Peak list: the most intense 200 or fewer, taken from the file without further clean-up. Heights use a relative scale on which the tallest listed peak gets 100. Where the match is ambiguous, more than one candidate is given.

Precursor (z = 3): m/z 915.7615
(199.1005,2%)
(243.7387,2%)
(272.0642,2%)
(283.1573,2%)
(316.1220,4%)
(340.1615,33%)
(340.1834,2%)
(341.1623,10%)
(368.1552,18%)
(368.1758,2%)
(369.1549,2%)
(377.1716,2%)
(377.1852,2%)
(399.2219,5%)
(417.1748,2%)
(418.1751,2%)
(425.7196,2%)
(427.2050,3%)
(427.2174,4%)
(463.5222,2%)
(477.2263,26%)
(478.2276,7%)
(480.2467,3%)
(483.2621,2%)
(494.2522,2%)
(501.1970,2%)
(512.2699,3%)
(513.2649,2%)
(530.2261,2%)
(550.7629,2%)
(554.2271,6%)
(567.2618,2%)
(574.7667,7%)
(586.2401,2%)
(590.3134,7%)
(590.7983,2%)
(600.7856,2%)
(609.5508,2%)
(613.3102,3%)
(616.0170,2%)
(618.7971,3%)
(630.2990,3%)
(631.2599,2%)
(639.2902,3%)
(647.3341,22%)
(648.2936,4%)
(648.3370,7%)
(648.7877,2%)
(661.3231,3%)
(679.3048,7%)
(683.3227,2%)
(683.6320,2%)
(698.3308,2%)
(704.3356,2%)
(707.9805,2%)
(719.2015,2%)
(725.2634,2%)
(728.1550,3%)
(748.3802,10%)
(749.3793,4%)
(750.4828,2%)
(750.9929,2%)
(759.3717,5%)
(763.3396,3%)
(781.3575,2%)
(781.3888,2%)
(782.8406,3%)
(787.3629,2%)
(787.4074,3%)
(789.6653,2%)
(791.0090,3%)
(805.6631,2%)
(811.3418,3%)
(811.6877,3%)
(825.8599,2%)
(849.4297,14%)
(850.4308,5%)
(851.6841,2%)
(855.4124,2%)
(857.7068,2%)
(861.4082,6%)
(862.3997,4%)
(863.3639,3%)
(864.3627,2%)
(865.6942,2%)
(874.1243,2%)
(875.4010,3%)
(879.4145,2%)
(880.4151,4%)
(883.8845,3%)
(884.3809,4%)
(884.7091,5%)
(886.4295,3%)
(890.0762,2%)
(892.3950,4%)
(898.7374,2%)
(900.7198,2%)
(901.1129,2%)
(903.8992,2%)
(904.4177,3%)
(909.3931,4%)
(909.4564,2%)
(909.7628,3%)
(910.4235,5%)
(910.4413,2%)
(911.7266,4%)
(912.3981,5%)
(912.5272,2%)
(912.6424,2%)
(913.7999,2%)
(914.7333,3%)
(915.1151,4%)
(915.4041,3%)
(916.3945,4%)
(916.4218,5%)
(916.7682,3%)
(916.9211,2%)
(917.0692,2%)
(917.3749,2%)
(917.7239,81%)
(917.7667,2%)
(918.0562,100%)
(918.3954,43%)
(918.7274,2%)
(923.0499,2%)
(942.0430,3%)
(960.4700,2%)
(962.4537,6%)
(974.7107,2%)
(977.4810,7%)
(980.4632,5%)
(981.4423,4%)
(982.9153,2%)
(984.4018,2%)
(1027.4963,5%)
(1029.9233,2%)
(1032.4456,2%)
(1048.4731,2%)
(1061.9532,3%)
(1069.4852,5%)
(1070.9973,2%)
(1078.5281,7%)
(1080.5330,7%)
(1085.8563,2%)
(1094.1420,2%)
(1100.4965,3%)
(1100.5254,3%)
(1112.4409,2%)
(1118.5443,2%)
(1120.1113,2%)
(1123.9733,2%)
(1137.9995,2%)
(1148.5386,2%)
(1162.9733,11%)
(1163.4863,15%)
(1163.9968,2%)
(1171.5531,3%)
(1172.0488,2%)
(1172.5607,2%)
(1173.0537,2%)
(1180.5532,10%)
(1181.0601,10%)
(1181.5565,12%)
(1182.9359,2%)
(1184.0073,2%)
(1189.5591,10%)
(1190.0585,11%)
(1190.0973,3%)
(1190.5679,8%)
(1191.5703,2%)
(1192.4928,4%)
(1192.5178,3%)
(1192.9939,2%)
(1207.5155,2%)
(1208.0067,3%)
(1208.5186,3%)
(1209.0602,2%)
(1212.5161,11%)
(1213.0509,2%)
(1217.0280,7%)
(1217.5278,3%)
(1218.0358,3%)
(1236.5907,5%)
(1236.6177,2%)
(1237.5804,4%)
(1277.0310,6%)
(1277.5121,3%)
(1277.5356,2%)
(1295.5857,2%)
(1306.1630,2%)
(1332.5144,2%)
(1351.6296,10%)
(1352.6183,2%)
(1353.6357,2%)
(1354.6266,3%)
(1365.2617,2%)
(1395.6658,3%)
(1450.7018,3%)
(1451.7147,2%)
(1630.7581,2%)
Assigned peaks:
y4 477.2263
y5 +I 590.3134
y6 +G 647.3341
y7 +T 748.3802
y8 +T 849.4297
y9 +Q 977.4810
y10 +T 1078.5281
y12 +GT 1236.5907
y12^2 618.7971
y13 +D 1351.6296
y14 +V 1450.7018
y22^2 1189.5591
b2 +(cam)-YF 368.1552
b5 +PDV 679.3048
b7 +TV 879.4145
b8 +T 980.4632
b10 +WE 1295.5857
y6-17 630.2990
y9-17 960.4700
y9-18^2 480.2467
y15-18^2 781.3575
y22-18^2 1180.5532
b7-18 861.4082
b8-18 962.4537
b9-18 1148.5386
a2 340.1615
precursor-18^3 909.7628
TWE internal 417.1748
PDVTV internal 512.2699
PDVTVT internal 613.3102
a2 M+1 341.1623
b2 M+1 369.1549
y4 M+1 478.2276
y6 M+1 648.3370
y7 M+1 749.3793
y8 M+1 850.4308
y22-18^2 M+1 1181.0601
y22-18^2 M+2 1181.5565
y22^2 M+1 1190.0585
y22^2 M+2 1190.5679
y14 M+1 1451.7147
Candidate peptides: {"(cam)-YFPDVTVTWEVDGTTQTTGIENSK": "likely, 70%"}
Measured neutral mass: 2744.263 Da

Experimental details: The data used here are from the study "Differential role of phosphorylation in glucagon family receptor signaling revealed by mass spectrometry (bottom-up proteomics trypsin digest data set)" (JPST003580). The sample was prepared from Homo sapiens. Experimental condition: strain: FreeStyle 293-F; material: cells; treatment: vehicle (DMSO); time: 10 min. The peptides result from digestion with trypsin.